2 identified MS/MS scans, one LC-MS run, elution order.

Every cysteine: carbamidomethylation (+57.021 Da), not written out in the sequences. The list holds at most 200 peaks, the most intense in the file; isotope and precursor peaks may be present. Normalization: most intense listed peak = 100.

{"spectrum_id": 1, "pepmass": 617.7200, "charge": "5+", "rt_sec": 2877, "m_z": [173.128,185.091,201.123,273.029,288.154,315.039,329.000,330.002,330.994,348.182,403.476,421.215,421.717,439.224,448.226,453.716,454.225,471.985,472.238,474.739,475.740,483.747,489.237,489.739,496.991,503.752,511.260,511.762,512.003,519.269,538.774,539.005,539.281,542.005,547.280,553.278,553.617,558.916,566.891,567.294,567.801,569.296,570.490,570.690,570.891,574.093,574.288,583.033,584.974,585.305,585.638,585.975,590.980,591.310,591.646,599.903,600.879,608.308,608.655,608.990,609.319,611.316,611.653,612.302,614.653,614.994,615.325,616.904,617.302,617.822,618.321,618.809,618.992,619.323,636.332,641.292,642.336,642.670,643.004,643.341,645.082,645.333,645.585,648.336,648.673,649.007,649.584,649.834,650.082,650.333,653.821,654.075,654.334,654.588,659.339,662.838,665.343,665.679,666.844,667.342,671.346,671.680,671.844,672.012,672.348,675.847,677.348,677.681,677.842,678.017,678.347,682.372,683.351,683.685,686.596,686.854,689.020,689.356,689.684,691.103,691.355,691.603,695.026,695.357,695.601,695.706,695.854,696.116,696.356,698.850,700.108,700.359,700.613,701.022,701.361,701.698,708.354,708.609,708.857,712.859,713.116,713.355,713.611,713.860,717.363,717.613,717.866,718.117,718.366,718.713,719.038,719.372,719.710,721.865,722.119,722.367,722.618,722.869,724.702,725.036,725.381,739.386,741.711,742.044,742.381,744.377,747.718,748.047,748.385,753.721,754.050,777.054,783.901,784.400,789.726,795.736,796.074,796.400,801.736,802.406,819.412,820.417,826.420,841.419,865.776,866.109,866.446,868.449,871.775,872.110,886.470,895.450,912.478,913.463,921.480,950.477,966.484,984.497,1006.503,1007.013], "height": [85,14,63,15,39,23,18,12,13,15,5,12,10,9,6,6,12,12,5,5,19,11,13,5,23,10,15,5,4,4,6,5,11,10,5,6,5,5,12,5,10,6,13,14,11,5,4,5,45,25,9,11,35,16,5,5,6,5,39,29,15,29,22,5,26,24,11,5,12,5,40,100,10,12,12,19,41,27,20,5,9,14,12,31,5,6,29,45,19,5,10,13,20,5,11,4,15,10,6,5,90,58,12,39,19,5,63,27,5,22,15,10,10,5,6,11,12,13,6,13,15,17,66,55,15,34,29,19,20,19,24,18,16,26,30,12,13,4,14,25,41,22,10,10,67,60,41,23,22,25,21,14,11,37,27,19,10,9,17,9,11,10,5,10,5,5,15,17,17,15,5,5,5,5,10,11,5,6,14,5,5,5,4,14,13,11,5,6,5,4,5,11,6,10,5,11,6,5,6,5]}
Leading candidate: SLSPSPLGSSAASTALERPSFLSQTGHGVSR
Match probability: 0.99
Protein's organism: Homo sapiens; Precursor neutral mass: 3083.564 Da
What each peak is: 841.42 y8, 421.22 y8^2, 686.85 y13^2, 553.28 y15^3, 590.98 y16^3, 921.48 y17^2, 614.65 y17^3, 648.34 y18^3, 677.35 y19^3, 701.02 y20^3, 724.70 y21^3, 753.72 y22^3, 801.74 y24^3, 871.78 y26^3, 201.12 b2, 288.15 b3, 472.24 b5, 569.30 b6, 682.37 b7, 739.39 b8, 826.42 b9, 913.46 b10, 984.50 b11, 348.18 y7-H2O^2, 912.48 y17-H2O^2, 1006.50 y19-H2O^2, 454.23 b5-H2O, 895.45 b10-H2O, 966.48 b11-H2O, 173.13 a2, 539.28 internal-PSPLGS, 421.72 y8^2 13C, 553.62 y15^3 13C, 591.31 y16^3 13C, 591.65 y16^3 13C2, 648.67 y18^3 13C, 649.01 y18^3 13C2, 677.68 y19^3 13C, 678.02 y19^3 13C2, 678.35 y19^3 13C3, 701.36 y20^3 13C, 701.70 y20^3 13C2, 725.04 y21^3 13C, 754.05 y22^3 13C, 872.11 y26^3 13C, 1007.01 y19-H2O^2 13C

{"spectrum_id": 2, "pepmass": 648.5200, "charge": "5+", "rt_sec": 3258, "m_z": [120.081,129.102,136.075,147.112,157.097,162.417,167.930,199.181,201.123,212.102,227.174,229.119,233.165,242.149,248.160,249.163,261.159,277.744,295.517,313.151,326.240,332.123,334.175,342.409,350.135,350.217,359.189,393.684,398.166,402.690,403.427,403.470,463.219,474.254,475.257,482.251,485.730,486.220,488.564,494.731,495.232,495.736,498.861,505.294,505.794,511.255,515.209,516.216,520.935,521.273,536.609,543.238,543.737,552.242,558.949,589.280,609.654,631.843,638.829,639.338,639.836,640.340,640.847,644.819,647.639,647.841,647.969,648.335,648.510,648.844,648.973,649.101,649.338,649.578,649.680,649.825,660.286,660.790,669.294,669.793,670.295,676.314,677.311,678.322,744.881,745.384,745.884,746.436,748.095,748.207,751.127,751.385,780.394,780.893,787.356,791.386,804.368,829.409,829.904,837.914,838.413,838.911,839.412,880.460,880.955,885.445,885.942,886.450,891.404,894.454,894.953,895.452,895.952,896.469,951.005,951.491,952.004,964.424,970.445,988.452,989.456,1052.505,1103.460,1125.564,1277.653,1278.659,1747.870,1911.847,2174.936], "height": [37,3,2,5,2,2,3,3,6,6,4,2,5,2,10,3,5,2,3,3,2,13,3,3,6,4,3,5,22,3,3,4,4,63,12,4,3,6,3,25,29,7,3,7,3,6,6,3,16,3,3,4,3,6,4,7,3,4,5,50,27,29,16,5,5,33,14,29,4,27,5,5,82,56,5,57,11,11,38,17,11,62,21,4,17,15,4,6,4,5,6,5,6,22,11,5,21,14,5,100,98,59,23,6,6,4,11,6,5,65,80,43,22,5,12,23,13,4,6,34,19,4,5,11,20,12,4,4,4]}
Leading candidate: LVHTTAIEHFQPNADLLFSDPSQSDPETK as its M+1 isotope
Match probability: 0.90
Protein's organism: Homo sapiens; Precursor neutral mass: 3237.564 Da (M+1 peak)
What each peak is: 147.11 y1, 248.16 y2, 474.25 y4, 589.28 y5, 676.31 y6, 804.37 y7, 402.69 y7^2, 891.40 y8, 988.45 y9, 494.73 y9^2, 552.24 y10^2, 669.29 y12^2, 350.22 b3, 1277.65 b11, 639.34 b11^2, 744.88 b13^2, 780.39 b14^2, 837.91 b15^2, 558.95 b15^3, 894.45 b16^2, 951.01 b17^2, 1125.56 b20^2, 129.10 y1-H2O, 359.19 y3-H2O, 229.12 y4-NH3^2, 393.68 y7-H2O^2, 970.45 y9-H2O, 485.73 y9-H2O^2, 486.22 y9-NH3^2, 543.24 y10-H2O^2, 660.29 y12-H2O^2, 660.79 y12-NH3^2, 829.41 b15-NH3^2, 885.45 b16-H2O^2, 885.94 b16-NH3^2, 199.18 internal-LL-CO, 212.10 internal-PN, 227.17 internal-LL, 233.17 internal-LF-CO, 261.16 internal-LF, 313.15 internal-PSQ, 332.12 internal-FSD-H2O, 350.14 internal-FSD, 398.17 internal-PNAD, 463.22 internal-LFSD, 515.21 internal-PSQSD, 120.08 immonium F, 249.16 y2 13C, 475.26 y4 13C, 495.23 y9^2 13C, 495.74 y9^2 13C2, 516.22 internal-PSQSD 13C, 543.74 y10-H2O^2 13C, 639.84 b11^2 13C, 640.34 b11^2 13C2, 640.85 b11^2 13C3, 669.79 y12^2 13C, 670.30 y12^2 13C2, 677.31 y6 13C, 745.38 b13^2 13C, 745.88 b13^2 13C2, 780.89 b14^2 13C, 829.90 b15-NH3^2 13C, 838.41 b15^2 13C, 838.91 b15^2 13C2, 839.41 b15^2 13C3, 886.45 b16-NH3^2 13C, 894.95 b16^2 13C, 895.45 b16^2 13C2, 895.95 b16^2 13C3, 989.46 y9 13C, 1278.66 b11 13C

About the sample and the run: Species: Homo sapiens. Protease used: trypsin. Fragmentation = HCD.